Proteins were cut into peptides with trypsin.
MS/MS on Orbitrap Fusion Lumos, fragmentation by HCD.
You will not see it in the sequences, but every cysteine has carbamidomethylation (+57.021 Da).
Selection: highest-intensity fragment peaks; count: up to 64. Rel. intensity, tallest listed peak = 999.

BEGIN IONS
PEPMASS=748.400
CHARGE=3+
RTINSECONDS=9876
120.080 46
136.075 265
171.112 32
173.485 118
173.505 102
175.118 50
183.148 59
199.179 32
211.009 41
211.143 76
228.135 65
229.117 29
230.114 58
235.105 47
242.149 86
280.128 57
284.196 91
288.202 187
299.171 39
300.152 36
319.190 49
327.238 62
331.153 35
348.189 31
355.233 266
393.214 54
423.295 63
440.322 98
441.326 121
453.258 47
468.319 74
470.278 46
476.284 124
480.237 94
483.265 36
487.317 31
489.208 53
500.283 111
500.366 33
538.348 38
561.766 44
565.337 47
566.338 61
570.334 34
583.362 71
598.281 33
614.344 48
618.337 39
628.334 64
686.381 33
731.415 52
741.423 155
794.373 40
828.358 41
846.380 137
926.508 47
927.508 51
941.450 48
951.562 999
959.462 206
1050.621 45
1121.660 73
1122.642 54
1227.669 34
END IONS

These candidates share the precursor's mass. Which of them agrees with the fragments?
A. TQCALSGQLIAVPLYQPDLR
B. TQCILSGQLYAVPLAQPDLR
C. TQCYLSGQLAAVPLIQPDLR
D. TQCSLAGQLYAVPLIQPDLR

Final answer: D, TQCSLAGQLYAVPLIQPDLR.

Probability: 99%
Explained peaks: 136.075 [imm Y], 171.112 [internal AV], 175.118 [y1], 183.148 [internal PL-CO], 211.143 [internal PL], 229.117 [internal DL], 230.114 [b2], 235.105 [internal YA], 242.149 [internal QL], 288.202 [y2], 299.171 [internal GQL], 348.189 [internal LYA], 355.233 [internal LIQ], 423.295 [internal VPLI], 476.284 [y8(2+)], 489.208 [internal QCSL], 500.283 [y4], 628.334 [y5], 741.423 [y6], 828.358 [b8-H2O], 846.380 [b8], 941.450 [b9-H2O], 951.562 [y8], 959.462 [b9], 1050.621 [y9], 1121.660 [y10]